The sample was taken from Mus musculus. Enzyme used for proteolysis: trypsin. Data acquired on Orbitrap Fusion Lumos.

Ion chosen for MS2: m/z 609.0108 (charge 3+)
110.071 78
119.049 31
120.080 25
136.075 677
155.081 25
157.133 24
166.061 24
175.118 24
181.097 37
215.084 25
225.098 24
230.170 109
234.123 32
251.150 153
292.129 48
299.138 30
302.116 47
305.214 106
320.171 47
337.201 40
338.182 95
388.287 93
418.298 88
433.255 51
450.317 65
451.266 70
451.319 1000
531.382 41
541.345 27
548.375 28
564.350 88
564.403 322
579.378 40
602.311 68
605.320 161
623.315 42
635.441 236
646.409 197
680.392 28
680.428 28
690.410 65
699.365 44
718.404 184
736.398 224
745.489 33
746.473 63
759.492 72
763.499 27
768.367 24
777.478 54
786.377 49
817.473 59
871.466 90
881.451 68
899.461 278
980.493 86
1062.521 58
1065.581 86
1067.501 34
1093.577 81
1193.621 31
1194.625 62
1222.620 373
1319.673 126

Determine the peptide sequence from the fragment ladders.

The precursor ion at m/z 609.0108 carries charge 3+, so its neutral mass is 1824.011 Da.

y series, read from the C-terminus, starting from water plus a proton (19.018):
y1 451.319: +432.301 = K(+304.21)
y2 564.403: +113.084 = L/I
y3 635.441: +71.038 = A
y4 763.499: +128.058 = Q
Remainder from the last y ion to MH+: 1061.52 = a gap of unknown composition

With a proton (1.007) as the starting point, the b ladder from the N-terminus reads:
b2 251.150: +250.143 = a gap consistent with H + L/I
b3 338.182: +87.032 = S
b4 451.266: +113.084 = L/I
b5 564.350: +113.084 = L/I
b7 736.398: +172.048 = a gap consistent with D + G
b8 899.461: +163.063 = Y
b9 1062.521: +163.060 = Y

Putting the steps together: [250.143]SLL[172.048]YYQALK(tmtpro). This is not a full sequence. Any L could be I.

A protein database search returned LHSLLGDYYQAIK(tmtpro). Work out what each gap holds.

250.143 Da is LH, whose residues add up to 250.143.
172.048 Da is GD, whose residues add up to 172.048.
The peptide's calculated mass is 1824.011 Da.

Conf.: 0.99
Fragment annotation:
451.319: y1
564.403: y2
635.441: y3
763.499: y4
251.150: b2
338.182: b3
451.266: b4
564.350: b5
736.398: b7
899.461: b8
1062.521: b9
745.489: y4-H2O
746.473: y4-NH3
320.171: b3-H2O
433.255: b4-H2O
881.451: b8-H2O
871.466: a8
225.098: int. HS
292.129: int. YQ
110.071: imm H
136.075: imm Y
305.214: cleaved tag